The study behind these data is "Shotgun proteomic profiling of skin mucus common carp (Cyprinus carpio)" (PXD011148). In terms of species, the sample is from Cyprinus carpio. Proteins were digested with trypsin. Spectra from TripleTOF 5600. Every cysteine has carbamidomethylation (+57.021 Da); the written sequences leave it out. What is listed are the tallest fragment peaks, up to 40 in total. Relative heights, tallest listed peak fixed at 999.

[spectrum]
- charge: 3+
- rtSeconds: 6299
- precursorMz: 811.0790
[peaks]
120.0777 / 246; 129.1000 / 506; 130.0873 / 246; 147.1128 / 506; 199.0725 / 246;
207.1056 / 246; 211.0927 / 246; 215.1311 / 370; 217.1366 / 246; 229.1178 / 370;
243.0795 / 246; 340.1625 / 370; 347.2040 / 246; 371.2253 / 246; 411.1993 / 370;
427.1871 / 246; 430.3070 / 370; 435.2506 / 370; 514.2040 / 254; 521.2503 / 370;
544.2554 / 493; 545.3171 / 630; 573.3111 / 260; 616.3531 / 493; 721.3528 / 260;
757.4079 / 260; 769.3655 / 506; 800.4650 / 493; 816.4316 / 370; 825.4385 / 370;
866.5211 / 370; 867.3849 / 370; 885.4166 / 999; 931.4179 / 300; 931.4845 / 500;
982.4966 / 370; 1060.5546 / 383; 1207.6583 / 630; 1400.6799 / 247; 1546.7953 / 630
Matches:
1. NAIEDGSVVPGGGAFEMALADALVK 0.90
Modified residues: none
Precursor mass error: +2.1 ppm
Explained intensity: 30%
Measured neutral mass: 2430.215 Da
Order not shown by the fragments: N1-V9, G11-A14, E16-D21, A22-V24
Peak identities: 130.0873 y1-NH3; 147.1128 y1; 340.1625 int. PGGGA; 430.3070 y4; 885.4166 b9; 982.4966 b10; 1060.5546 y10; 1207.6583 y11; 1546.7953 y16